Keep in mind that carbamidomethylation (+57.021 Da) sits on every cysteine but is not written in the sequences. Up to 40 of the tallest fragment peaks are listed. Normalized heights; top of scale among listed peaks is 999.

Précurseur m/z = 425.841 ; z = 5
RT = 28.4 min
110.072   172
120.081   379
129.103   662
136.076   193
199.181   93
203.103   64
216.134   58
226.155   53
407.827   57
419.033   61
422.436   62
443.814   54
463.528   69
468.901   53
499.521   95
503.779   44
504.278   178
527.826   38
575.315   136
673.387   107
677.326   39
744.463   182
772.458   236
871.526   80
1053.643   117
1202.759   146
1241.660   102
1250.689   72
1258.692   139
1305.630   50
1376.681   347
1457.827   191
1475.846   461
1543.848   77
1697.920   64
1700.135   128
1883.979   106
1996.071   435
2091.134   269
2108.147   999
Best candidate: KAEVHESYKHLKSLQSKL
Chance of being right: 60%
Peaks accounted for: y9 1053.643, y14 1697.920, y13-NH3 1543.848, b6-NH3 677.326, p-NH3(5+) 422.436, immonium H 110.072, immonium Y 136.076

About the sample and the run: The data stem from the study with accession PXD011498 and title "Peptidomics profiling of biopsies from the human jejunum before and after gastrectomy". Sample origin: Homo sapiens. The sample: material: jejunum biopsy tissue; extract: peptides, guanidine HCl homogenate, acetonitrile precipitation, HLB solid phase extraction, reduced and alkylated. Take into account that no protease digestion was applied to these peptides. MS/MS acquired on Q Exactive.